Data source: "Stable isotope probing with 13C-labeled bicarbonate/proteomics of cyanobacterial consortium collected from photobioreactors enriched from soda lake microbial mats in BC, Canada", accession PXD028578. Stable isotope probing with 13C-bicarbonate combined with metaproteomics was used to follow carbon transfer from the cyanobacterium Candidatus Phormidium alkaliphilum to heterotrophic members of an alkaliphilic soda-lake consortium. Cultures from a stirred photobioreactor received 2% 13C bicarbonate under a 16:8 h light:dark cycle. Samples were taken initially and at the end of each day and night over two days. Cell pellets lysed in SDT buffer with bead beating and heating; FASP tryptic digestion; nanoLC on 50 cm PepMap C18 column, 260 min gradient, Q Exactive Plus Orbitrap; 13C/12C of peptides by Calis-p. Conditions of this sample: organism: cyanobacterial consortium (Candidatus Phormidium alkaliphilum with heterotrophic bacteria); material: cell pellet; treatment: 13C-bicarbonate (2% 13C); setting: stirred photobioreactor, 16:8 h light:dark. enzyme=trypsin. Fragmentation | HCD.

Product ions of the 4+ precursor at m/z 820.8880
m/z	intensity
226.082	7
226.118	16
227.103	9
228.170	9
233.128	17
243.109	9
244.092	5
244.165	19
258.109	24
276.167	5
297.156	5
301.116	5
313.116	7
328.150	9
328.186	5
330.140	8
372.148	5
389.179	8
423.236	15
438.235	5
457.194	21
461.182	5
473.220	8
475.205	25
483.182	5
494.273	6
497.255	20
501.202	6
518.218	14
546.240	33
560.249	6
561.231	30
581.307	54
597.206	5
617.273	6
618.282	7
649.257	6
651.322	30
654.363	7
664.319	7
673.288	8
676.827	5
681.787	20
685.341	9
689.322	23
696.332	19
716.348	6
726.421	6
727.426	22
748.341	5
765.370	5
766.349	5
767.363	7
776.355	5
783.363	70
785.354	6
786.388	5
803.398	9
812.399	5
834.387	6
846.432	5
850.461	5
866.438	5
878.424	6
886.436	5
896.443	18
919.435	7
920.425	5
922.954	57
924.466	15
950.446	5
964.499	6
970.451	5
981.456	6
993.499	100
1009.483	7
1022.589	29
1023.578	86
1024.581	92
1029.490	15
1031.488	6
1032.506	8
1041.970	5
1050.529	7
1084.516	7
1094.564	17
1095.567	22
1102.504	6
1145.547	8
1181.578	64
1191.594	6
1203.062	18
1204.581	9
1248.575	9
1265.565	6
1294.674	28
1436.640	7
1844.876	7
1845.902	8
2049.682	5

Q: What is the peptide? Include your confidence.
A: STSNQMVKPYQGDPQMGHLSTPISDSAFTR
Probability: 99%

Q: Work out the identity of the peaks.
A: y9 at 993.499, y7 at 783.363, y11 at 1181.578, y17++ at 922.954, y5 at 581.307, int. PYQGD at 561.231, y12 at 1294.674, b3-H2O at 258.109, y10 M+1 at 1095.567, y9++ at 497.255, y6 at 696.332, y22++ at 1203.062, y8 at 896.443, y10 at 1094.564, int. PQ at 226.118, y3 at 423.236, b5 at 518.218, int. VK at 228.170, int. NQ at 243.109, int. SNQ at 330.140, int. PYQ at 389.179, y21-H2O++ at 1145.547, int. NQMV at 473.220, int. PQMGHL at 664.319, b13 at 1436.640, y17 at 1844.876, b14++ at 767.363, b5-NH3 at 501.202, y28+++ at 1031.488, y4 at 494.273, b6 at 649.257, y8-H2O at 878.424, b7 at 748.341, b19-NH3++ at 1041.970, int. QGD at 301.116, b4-H2O at 372.148, y2 at 276.167, int. SNQM at 461.182, y7-NH3 at 766.349

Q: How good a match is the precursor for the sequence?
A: -1.8 ppm, based on a calculated m/z of 820.8895.

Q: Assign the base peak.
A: m/z 993.499 is labelled y9, which refers to the last 9 residues (PISDSAFTR), charge 1+.

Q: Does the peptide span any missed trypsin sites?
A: The peptide contains none.

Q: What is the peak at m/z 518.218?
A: m/z 518.218 represents b5, namely the first 5 residues (STSNQ), charge 1+.